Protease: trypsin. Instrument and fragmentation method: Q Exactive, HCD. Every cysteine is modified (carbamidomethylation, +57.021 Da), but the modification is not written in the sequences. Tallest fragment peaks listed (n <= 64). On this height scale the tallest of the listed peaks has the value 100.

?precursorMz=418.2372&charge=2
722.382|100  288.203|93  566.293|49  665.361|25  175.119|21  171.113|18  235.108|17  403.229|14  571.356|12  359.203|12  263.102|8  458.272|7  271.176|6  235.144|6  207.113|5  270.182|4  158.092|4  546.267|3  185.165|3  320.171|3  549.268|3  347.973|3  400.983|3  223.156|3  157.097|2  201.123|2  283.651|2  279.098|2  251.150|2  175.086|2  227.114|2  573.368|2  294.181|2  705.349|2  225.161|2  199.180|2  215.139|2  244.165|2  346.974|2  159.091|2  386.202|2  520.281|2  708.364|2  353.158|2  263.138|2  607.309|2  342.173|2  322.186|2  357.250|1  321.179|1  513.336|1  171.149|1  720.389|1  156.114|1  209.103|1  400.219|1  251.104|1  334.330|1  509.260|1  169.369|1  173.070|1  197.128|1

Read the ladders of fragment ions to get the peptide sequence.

Precursor m/z = 418.2372, charge = 2+, neutral mass = 834.460 Da.

The y ladder begins at 19.018 (water plus a proton) and is read from the C-terminus:
y1 175.119: +156.101 = R
y2 288.203: +113.084 = L/I
y3 403.229: +115.026 = D
y4 566.293: +163.064 = Y
y5 665.361: +99.068 = V
y6 722.382: +57.021 = G
Final y -> MH+: 113.09 = L/I

b series | from N-terminus | start H+ (1.007):
b2 171.113: +170.106 = a gap that may be A + V, or G + L/I (this step gives no order)
b3 270.182: +99.069 = V

The matched sequence, LGVYDLR, has a theoretical mass of 834.460 Da. Telling L from I takes more than these masses.

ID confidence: 99%
Peak assignments: 722.38 [y_6]; 288.20 [y_2]; 566.29 [y_4]; 665.36 [y_5]; 175.12 [y_1]; 171.11 [b_2]; 403.23 [y_3]; 271.18 [y_2-NH3]; 235.14 [int VY-CO]; 270.18 [b_3]; 158.09 [y_1-NH3]; 549.27 [y_4-NH3]; 157.10 [int GV]; 283.65 [y_4(2+)]; 279.10 [int YD]; 705.35 [y_6-NH3]; 386.20 [y_3-NH3]; 263.14 [int VY]; 251.10 [int YD-CO]